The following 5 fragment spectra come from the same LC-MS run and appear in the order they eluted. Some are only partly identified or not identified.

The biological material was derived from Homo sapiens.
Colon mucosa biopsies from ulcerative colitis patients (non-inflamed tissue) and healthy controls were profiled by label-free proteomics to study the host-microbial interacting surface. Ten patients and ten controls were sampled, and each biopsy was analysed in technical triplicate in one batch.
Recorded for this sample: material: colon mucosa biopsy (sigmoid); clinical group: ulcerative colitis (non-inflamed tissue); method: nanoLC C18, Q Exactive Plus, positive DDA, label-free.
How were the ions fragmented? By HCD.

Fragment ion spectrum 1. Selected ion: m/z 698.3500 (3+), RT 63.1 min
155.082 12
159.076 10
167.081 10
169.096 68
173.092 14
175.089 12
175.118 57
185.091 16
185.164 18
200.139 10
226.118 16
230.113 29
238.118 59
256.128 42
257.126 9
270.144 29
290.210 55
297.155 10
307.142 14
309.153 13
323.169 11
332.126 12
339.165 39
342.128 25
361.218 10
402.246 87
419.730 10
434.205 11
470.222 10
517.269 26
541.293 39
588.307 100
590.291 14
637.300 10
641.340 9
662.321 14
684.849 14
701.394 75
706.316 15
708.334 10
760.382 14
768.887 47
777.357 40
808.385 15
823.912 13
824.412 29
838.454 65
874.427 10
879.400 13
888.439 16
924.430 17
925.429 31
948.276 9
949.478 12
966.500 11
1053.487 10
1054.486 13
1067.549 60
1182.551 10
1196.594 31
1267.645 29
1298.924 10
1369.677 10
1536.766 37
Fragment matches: {"y1+ +R": 175.118, "y3+ +QV": 402.246, "y4+ +D": 517.269, "y5+ +A": 588.307, "y6+ +I": 701.394, "y7+ +H": 838.454, "y7++": 419.730, "y8+ +Q": 966.500, "y9+ +T": 1067.549, "y10+ +E": 1196.594, "y11+ +A": 1267.645, "y12++ +T": 684.849, "y14+ +PA": 1536.766, "y14++": 768.887, "b2+ +AP": 169.096, "b3+ +S": 256.128, "y8-NH3+": 949.478, "y10-NH3++": 590.291, "y14-NH3++": 760.382, "y15-H2O++": 823.912, "y15-NH3++": 824.412, "y16-H2O++": 874.427, "b3-H2O+": 238.118, "b4-H2O+": 309.153, "b9-NH3+": 808.385, "int. AT-H2O": 155.082, "int. SA": 159.076, "int. PS-H2O": 167.081, "int. AT": 173.092, "int. PS": 185.091, "int. QP": 226.118, "int. TQ": 230.113, "int. PAT": 270.144, "int. QPA": 297.155, "int. PATAE": 470.222}
Candidate peptides:
  APSATQPATAETQHIADQVR via the M+1 peak: 90%
PTMs: none; Molecular formula: C87H142N28O32; Share of listed intensity explained: 69%

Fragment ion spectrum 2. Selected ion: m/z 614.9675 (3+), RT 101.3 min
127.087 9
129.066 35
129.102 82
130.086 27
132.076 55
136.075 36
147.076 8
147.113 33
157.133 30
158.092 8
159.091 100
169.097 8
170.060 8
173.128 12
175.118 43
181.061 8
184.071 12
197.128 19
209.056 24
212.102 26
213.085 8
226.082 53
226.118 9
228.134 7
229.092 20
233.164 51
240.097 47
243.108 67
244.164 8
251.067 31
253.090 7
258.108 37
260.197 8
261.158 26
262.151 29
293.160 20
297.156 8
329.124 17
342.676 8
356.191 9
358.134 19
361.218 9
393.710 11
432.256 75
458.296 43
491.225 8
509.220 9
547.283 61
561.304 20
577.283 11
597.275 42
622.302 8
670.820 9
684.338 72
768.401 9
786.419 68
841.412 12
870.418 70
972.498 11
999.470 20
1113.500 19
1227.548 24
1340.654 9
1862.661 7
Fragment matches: {"y1+ +R": 175.118, "y2+ +S": 262.151, "y3+ +V": 361.218, "y4+ +A": 432.256, "y5+ +D": 547.283, "y6+ +H": 684.338, "y6++": 342.676, "y7+ +W": 870.418, "y8+ +E": 999.470, "y9+ +N": 1113.500, "y10+ +N": 1227.548, "y11+ +I": 1340.654, "y11++": 670.820, "b2+ +NQ": 243.108, "b3+ +I": 356.191, "y1-NH3+": 158.092, "y8-H2O++": 491.225, "b2-NH3+": 226.082, "int. IN": 228.134, "int. NN": 229.092, "int. IF-CO": 233.164, "int. HD": 253.090, "int. IF": 261.158, "int. NNE": 358.134, "W immonium": 159.091}
Candidate peptides:
  NQIFINNEWHDAVSR: 99%
PTMs: none; Molecular formula: C81H119N25O25; Precursor error: -0.1 ppm; Share of listed intensity explained: 48%

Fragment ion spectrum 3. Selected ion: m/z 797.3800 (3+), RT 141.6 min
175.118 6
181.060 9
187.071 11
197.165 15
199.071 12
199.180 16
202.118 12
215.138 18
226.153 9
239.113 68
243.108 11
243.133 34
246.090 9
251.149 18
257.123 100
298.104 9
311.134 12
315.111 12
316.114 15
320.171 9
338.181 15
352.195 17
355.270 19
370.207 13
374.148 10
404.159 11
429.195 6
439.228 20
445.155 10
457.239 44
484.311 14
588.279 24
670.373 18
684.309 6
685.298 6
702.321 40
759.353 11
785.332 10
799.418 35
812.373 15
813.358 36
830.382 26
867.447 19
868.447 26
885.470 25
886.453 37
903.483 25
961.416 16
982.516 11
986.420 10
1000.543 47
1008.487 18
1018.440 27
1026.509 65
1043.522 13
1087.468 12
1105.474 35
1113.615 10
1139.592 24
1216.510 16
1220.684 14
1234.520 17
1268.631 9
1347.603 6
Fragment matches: {"y2+ +HT": 257.123, "y3+ +I": 370.207, "y4+ +S": 457.239, "y5+ +M": 588.279, "y6+ +N": 702.321, "y7+ +Q": 830.382, "y8+ +M": 961.416, "y9+ +G": 1018.440, "y10+ +S": 1105.474, "y11+ +E": 1234.520, "y12+ +L": 1347.603, "b3+ +KLL": 355.270, "b4+ +E": 484.311, "b6+ +GE": 670.373, "b7+ +E": 799.418, "b8+ +S": 886.453, "b9+ +R(+0.98)": 1043.522, "y2-H2O+": 239.113, "y3-H2O+": 352.195, "y4-H2O+": 439.228, "y6-H2O+": 684.309, "y6-NH3+": 685.298, "y7-H2O+": 812.373, "y7-NH3+": 813.358, "y10-H2O+": 1087.468, "y11-H2O+": 1216.510, "b8-H2O+": 868.447, "b9-NH3+": 1026.509, "b10-NH3+": 1139.592, "b11-NH3+": 1268.631, "int. EG": 187.071, "int. LE-CO": 215.138, "int. QN": 243.108, "int. LE": 243.133, "int. NM": 246.090, "int. IH": 251.149, "int. EGE-H2O": 298.104, "int. EGE": 316.114, "int. SIH-H2O": 320.171, "int. SIH": 338.181, "int. MQN": 374.148, "int. SGMQ": 404.159, "int. LEGE": 429.195, "int. EGEE": 445.155}
Candidate peptides:
  KLLEGEESR(+0.98)LESGMQNMSIHT: 99%
PTMs: citrullination on R9; Molecular formula: C98H164N28O37S2; Precursor error: -3.0 ppm; Share of listed intensity explained: 77%

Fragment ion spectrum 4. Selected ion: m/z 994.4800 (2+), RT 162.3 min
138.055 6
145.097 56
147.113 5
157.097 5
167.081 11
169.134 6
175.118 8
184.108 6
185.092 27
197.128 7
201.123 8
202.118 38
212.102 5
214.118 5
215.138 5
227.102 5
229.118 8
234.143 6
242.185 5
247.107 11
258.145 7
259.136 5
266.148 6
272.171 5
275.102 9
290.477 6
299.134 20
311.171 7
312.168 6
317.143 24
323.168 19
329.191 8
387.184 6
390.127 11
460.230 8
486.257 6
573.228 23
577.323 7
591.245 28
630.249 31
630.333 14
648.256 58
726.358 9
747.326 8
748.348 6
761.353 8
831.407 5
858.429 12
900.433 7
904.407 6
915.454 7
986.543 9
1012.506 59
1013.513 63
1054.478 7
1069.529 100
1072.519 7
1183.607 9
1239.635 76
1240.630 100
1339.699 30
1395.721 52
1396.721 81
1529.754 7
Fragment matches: {"y1+ +R": 175.118, "y2+ +P": 272.171, "y3+ +G": 329.191, "y4+ +M": 460.230, "y6+ +GL": 630.333, "y8+ +PM": 858.429, "y9+ +G": 915.454, "y10+ +P": 1012.506, "y11+ +G": 1069.529, "y13+ +GL": 1239.635, "y15+ +GV": 1395.721, "y3-NH3+": 312.168, "b2-H2O+": 275.102, "b3-H2O+": 390.127, "int. GPG": 212.102, "int. GVG": 214.118, "y10+ isotope": 1013.513, "y13+ isotope": 1240.630, "y15+ isotope": 1396.721}
Candidate peptides:
  Q(+0.98)YDGKGVGLGPGPMGLMGPR: 45%
  QYDGKGVGLGPGPMGLMGPR via the M+1 peak: 40%

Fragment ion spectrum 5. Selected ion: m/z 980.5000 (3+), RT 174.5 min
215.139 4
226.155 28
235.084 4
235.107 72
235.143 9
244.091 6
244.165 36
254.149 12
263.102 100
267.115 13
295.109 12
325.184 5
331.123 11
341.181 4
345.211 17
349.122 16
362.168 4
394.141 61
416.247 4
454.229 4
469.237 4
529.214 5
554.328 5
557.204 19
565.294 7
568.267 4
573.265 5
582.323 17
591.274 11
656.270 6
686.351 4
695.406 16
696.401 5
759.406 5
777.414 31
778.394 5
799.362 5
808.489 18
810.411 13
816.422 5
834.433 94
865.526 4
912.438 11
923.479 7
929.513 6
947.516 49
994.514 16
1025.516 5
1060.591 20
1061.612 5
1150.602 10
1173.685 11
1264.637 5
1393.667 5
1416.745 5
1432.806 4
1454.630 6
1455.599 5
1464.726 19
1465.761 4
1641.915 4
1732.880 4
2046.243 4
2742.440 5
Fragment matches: {"y2+ +PK": 244.165, "y3+ +T": 345.211, "y4+ +A": 416.247, "y7+ +PTY": 777.414, "y8+ +G": 834.433, "y9+ +L": 947.516, "y10+ +L": 1060.591, "y11+ +L": 1173.685, "y15+": 1641.915, "y2-H2O+": 226.155, "y7-H2O+": 759.406, "y8-H2O+": 816.422, "y9-H2O+": 929.513, "int. SQD": 331.123, "int. DPK": 341.181, "int. PTY": 362.168, "int. DFM": 394.141, "int. QDPK": 469.237, "int. DFMY": 557.204, "int. PKDQL": 582.323, "int. PKDQLL": 695.406}
Candidate peptides:
  (+43.01)-LRDFMYVSQDPKDQLLLGPTYATPK: 90%
PTMs: carbamylation on the N-terminus; Molecular formula: C133H207N33O40S; Precursor error: -4.0 ppm; Share of listed intensity explained: 49%